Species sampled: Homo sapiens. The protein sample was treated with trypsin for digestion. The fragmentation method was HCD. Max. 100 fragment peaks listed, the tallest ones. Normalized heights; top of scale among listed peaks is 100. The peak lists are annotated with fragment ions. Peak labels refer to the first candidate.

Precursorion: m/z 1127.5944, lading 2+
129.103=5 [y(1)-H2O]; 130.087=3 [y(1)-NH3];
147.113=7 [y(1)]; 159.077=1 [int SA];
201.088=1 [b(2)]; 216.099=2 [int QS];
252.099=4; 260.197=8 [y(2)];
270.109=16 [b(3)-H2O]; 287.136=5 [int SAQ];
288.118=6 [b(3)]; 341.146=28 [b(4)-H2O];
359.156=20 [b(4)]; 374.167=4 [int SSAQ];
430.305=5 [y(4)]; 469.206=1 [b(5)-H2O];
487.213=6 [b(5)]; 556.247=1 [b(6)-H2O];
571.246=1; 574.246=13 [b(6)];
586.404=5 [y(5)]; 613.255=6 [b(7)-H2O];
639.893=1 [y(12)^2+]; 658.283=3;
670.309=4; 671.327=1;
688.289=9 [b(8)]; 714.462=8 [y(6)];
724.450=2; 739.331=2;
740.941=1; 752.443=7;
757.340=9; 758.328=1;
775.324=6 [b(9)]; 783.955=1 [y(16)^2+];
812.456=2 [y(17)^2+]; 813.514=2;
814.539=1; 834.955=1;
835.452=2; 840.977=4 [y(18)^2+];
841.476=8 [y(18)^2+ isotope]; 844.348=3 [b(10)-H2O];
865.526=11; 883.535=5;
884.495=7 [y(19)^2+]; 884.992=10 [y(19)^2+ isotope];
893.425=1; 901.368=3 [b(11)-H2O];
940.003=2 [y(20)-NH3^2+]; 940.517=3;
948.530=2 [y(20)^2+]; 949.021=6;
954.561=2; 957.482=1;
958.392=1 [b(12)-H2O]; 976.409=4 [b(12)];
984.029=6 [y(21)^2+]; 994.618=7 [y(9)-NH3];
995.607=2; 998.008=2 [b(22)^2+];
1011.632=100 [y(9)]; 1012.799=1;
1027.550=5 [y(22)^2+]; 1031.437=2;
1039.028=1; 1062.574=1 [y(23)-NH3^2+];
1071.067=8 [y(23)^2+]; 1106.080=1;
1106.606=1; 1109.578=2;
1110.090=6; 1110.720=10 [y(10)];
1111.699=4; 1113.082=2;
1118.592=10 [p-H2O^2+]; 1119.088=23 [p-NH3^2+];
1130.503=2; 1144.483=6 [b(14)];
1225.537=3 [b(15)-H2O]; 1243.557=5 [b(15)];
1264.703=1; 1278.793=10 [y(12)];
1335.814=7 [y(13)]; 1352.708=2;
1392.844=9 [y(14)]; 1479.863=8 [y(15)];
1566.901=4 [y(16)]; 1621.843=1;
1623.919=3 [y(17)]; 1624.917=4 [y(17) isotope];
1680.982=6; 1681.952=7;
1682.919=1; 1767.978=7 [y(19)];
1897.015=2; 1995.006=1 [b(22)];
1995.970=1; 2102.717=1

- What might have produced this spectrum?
  - (ac)-ASSAQSGGSSGGPAVPTVQRGIIK, probability 99%

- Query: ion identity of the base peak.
  For m/z 1011.632, the assignment is y(9): the last 9 residues (PTVQRGIIK), charge 1+.

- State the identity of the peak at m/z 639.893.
  m/z 639.893 is y(12)^2+: the last 12 residues (PAVPTVQRGIIK), charge 2+.

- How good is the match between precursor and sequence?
  The calculated m/z is 1127.5929, so the error is +1.3 ppm.